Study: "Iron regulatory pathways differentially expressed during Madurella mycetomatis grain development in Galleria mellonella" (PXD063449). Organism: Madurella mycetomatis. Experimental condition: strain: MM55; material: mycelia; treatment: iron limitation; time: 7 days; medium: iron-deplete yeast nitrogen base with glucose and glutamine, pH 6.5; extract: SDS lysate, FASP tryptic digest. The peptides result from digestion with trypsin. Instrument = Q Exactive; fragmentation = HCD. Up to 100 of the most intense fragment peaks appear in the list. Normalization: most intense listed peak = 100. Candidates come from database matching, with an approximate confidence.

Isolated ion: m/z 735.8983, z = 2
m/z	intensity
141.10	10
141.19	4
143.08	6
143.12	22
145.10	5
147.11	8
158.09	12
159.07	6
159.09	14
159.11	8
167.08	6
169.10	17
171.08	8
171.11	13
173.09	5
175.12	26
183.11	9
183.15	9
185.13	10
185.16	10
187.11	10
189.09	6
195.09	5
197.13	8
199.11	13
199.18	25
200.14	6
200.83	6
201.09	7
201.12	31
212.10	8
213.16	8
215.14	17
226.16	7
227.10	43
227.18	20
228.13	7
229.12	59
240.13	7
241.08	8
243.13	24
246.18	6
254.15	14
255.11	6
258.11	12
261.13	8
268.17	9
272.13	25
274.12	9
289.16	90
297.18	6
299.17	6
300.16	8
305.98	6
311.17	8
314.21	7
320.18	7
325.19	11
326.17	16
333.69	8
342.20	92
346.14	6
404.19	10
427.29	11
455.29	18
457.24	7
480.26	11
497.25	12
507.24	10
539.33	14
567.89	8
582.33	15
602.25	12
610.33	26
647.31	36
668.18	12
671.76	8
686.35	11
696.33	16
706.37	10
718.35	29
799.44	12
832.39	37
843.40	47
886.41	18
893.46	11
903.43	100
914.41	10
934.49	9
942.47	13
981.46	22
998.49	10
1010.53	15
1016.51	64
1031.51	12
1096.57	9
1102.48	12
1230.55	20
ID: LDLLIANAGSVDNR (99%)
Modifications: none
Calculated mass: 1469.7838 Da
Explained intensity: 49%
Backbone bonds with an ion: 10 of 13
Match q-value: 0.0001
Source protein: 15-hydroxyprostaglandin dehydrogenase [NAD(+)] (MMYC01_210537, A0A175VNN1)
Position in protein: 86-99
Stretches of unproven order: L1-D2, G9-V11
Annotated peaks: 903.43 [y9], 342.20 [b3], 289.16 [y2], 1016.51 [y10], 229.12 [b2], 832.39 [y8], 647.31 [y6], 201.12 [a2], 718.35 [y7], 175.12 [y1], 199.18 [int(LL-28)], 272.13 [y2-17], 227.18 [int(LL)], 886.41 [y9-17], 455.29 [b4], 169.10 [int(SV-18)], 158.09 [y1-17], 427.29 [a4], 185.13 [int(IA)], 998.49 [y10-18], 404.19 [y3], 187.11 [int(SV)], 159.11 [int(SV-28)], 314.21 [a3], 299.17 [int(IAN)]